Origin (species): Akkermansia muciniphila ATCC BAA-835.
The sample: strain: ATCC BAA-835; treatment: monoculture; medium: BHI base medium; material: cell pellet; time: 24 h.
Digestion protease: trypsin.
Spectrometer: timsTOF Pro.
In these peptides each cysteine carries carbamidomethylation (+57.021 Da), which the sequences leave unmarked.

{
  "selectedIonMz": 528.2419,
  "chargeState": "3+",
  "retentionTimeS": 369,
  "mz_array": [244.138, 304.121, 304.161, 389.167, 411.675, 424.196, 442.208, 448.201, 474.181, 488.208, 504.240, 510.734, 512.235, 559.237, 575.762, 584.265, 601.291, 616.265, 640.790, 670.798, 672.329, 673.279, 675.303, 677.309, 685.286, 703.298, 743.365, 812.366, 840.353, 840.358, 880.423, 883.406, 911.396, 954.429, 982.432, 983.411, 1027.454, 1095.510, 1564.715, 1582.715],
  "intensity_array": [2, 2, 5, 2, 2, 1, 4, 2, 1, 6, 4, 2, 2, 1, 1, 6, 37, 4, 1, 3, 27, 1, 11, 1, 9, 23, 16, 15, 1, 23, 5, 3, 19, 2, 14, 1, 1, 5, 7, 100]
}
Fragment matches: 304.161: y2+ | 504.240: y4+ | 601.291: y5+ | 672.329: y6+ | 743.365: y7+ | 880.423: y8+ | 1095.510: y11+ | 244.138: b2+ | 488.208: b4+ | 616.265: b6+ | 703.298: b7+ | 840.358: b8+ | 911.396: b9+ | 982.432: b10+ | 575.762: b12++ | 584.265: y5-NH3+ | 685.286: b7-H2O+ | 411.675: b8-H2O++ | 675.303: a7+ | 812.366: a8+ | 954.429: a10+ | 1582.715: precursor+
Top hit: SREDAGSHAAPAEER (high, 99%)
Modifications: none | Calculated mass: 1581.7132 Da | Share of listed intensity explained: 90% | Bonds covered: 10 of 14 | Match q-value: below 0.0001 | Protein match: Uncharacterized protein (Amuc_0349, B2UMY2) | Location: 222-236 | Organism: Akkermansia muciniphila | Precursor neutral mass: 1581.704 Da | Residues whose order the peaks leave open: S1-R2, E3-D4, A5-G6, E14-R15